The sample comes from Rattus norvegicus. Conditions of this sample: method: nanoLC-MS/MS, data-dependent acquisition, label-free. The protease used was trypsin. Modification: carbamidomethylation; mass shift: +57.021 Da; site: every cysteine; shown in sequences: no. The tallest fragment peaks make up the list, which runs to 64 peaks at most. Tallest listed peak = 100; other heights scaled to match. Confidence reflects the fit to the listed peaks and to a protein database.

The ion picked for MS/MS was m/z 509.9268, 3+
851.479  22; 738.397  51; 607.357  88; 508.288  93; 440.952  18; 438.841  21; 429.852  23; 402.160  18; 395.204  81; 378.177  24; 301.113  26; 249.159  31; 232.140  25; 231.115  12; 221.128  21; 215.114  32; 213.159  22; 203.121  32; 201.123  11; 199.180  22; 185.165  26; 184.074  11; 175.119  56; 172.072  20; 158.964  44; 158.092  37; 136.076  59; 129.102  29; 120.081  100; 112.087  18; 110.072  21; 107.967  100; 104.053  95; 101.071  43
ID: NGETFQLMVLYGR - confident, 99%
Modified residues: none
Calculated mass: 1526.7551 Da
Observed mass: 1526.759 Da
Order not fixed by the main ion series: N1-G2, F5-Q6
Fragment matches:
851.479  22 [y7]; 738.397  51 [y6]; 607.357  88 [y5]; 508.288  93 [y4]; 440.952  18 [?]; 438.841  21 [?]; 429.852  23 [?]; 402.160  18 [b4]; 395.204  81 [y3]; 378.177  24 [y3-NH3]; 301.113  26 [b3]; 249.159  31 [?]; 232.140  25 [y2]; 231.115  12 [MV internal]; 221.128  21 [?]; 215.114  32 [y2-NH3]; 213.159  22 [VL internal]; 203.121  32 [MV-CO internal]; 201.123  11 [?]; 199.180  22 [?]; 185.165  26 [VL-CO internal]; 184.074  11 [?]; 175.119  56 [y1]; 172.072  20 [b2]; 158.964  44 [?]; 158.092  37 [y1-NH3]; 136.076  59 [Imm-Y]; 129.102  29 [?]; 120.081  100 [Imm-F]; 112.087  18 [Imm-R-NH3]; 110.072  21 [?]; 107.967  100 [?]; 104.053  95 [Imm-M]; 101.071  43 [Imm-Q]